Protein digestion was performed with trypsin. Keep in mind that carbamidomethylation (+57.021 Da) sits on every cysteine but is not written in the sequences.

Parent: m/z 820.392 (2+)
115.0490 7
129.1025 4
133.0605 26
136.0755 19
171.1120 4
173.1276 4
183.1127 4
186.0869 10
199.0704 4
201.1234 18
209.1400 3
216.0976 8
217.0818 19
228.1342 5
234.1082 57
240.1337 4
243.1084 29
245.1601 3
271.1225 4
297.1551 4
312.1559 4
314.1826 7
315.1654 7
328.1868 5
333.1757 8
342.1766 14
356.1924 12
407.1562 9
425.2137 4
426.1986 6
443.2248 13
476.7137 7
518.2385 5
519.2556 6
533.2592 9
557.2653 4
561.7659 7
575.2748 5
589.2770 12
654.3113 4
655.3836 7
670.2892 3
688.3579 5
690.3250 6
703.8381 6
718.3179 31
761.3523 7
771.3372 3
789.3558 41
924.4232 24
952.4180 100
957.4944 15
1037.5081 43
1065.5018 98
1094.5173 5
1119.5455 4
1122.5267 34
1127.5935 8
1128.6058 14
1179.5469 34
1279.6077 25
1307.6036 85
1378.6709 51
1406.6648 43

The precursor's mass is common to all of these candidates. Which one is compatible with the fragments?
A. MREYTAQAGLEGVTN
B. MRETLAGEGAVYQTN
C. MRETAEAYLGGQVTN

C = MRETAEAYLGGQVTN. b and y ions with a match: 7 for A, 6 for B and 20 for C.

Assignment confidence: 99%
Peak labels: y1 = 133.0605 | y2 = 234.1082 | y3 = 333.1757 | y6 = 575.2748 | y7 = 688.3579 | b4 = 518.2385 | b5 = 589.2770 | b6 = 718.3179 | b7 = 789.3558 | b8 = 952.4180 | b8++ = 476.7137 | b9 = 1065.5018 | b9++ = 533.2592 | b10 = 1122.5267 | b10++ = 561.7659 | b11 = 1179.5469 | b12 = 1307.6036 | b12++ = 654.3113 | b13 = 1406.6648 | b13++ = 703.8381 | y1-H2O = 115.0490 | y2-H2O = 216.0976 | y2-NH3 = 217.0818 | y3-H2O = 315.1654 | y4-H2O = 443.2248 | y6-H2O = 557.2653 | b2-NH3 = 271.1225 | b7-H2O = 771.3372 | a6 = 690.3250 | a8 = 924.4232 | a9 = 1037.5081 | a12 = 1279.6077 | a13 = 1378.6709 | int(LG) = 171.1120 | int(VT-CO) = 173.1276 | int(VT-H2O) = 183.1127 | int(GQ) = 186.0869 | int(VT) = 201.1234 | int(QV) = 228.1342 | int(GGQ) = 243.1084 | int(GGQV) = 342.1766 | int(LGGQ) = 356.1924 | immonium Y = 136.0755